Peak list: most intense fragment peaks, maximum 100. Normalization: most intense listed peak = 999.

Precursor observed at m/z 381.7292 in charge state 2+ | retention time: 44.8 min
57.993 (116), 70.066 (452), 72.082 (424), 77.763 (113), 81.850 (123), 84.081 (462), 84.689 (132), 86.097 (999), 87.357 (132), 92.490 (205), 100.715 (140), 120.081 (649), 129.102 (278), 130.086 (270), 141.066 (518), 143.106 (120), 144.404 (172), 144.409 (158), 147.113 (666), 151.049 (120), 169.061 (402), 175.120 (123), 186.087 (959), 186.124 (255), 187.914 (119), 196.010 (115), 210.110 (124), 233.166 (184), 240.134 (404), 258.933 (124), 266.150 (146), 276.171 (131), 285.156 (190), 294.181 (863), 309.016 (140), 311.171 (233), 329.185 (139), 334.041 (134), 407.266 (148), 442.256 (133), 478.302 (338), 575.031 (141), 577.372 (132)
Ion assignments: 147.11 y1, 294.18 y2, 407.27 y3, 478.30 y4, 577.37 y5, 186.09 b2, 285.16 b3, 129.10 y1-18, 130.09 y1-17, 276.17 y2-18, 169.06 b2-17, 72.08 imm(V), 84.08 imm(K-17), 86.10 imm(L/I), 120.08 imm(F)
Top hit: ANVAIFK (confidence 0.99)
Molecular formula: C36H59N9O9; Error: +0.4 ppm; Backbone bonds with an ion: 5 of 6; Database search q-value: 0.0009; From protein: Malate dehydrogenase (MDH1, A0A671TE49); Order not shown by the fragments: A1-N2

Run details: Sample: Sparus aurata. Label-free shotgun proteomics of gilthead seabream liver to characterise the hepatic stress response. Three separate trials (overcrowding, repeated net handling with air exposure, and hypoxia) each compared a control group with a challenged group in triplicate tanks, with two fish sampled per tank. The sample: material: liver; trial: net handling; time: 45 days. The protein sample was treated with trypsin for digestion. Tandem mass spectra were obtained on Q Exactive.